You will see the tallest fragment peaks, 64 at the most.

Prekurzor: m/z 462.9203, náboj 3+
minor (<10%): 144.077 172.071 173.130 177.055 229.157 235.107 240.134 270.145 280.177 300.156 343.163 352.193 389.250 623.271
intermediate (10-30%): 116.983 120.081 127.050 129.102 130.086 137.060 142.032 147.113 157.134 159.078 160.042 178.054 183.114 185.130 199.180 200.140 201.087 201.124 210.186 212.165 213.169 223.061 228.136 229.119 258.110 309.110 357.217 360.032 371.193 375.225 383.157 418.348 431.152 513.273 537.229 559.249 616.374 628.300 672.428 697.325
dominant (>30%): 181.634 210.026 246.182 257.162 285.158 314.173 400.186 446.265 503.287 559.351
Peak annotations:
147.113	y_1
246.182	y_2
375.225	y_3
446.265	y_4
559.351	y_5
280.177	y_5(2+)
672.428	y_6
172.071	b_1
285.158	b_2
400.186	b_3
513.273	b_4
628.300	b_5
129.102	y_1-H2O
130.086	y_1-NH3
229.157	y_2-NH3
357.217	y_3-H2O
383.157	b_3-NH3
697.325	b_6-H2O
144.077	a_1
257.162	a_2
157.134	internal IA-CO
173.130	internal SI-CO
183.114	internal SI-H2O
185.130	internal IA
201.087	internal AE
201.124	internal SI
229.119	internal LD
300.156	internal AEV
314.173	internal IAE
Suggested sequence: [Carbamidomethyl]-NLDLDSIIAEVK (80%); or NLD[Carbamidomethyl]LDSIIAEVK (10%)
The doubt is over which residue is modified.
Neutral mass: 1385.739 Da

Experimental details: Sampled organism(s): Mus musculus. Protein cleavage by trypsin. Spectra were acquired by HCD fragmentation; the instrument was Orbitrap Eclipse.